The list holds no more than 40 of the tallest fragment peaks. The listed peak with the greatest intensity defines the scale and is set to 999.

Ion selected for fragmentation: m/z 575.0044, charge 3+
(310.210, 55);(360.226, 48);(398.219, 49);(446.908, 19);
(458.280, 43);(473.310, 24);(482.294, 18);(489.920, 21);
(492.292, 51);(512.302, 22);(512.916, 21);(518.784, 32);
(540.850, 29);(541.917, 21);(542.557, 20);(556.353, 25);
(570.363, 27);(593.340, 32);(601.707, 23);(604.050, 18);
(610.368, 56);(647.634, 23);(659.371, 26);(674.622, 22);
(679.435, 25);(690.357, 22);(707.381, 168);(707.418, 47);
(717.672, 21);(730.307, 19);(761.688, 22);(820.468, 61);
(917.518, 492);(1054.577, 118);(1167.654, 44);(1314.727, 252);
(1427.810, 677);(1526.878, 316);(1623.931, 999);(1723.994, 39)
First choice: VPVIFIHPLNTGLFR (prob. 99%)
Modified residues: none | Molecular formula: C84H131N21O18 | Monoisotopic mass: 1721.9981 Da | Error: -3.9 ppm | Share of listed intensity explained: 87% | Bond coverage: 11 of 14 | Protein: Ral GTPase-activating protein subunit beta (Ralgapb, Q8BQZ4) | Residues: 1379-1393 | Organism: Mus musculus | Peptide ends: one end was not made by the enzyme | Residues the ladder does not order: G12-R15
Identified fragments:
ion	m/z
internal PVI	310.210
internal VIF	360.226
internal FIH	398.219
internal VIFI	473.310
y4	492.292
y9-H2O^2	518.784
b5	556.353
internal PVIFI	570.363
y5	593.340
y6-NH3	690.357
y6	707.381
internal PVIFIH	707.418
y7	820.468
y8	917.518
y9	1054.577
y10	1167.654
y11	1314.727
y12	1427.810
y13	1526.878
y14	1623.931

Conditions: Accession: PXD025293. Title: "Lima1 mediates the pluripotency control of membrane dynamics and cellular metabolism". Organism(s): Mus musculus. Sample details: treatment: proximity-dependent biotinylation of Lima1 interactors; extract: anti-biotin antibody enrichment of biotinylated peptides. Digestion was done with trypsin. The spectra were recorded on timsTOF Pro. Fragment m/z values are singly charged equivalents where a charge could be assigned, and as recorded otherwise.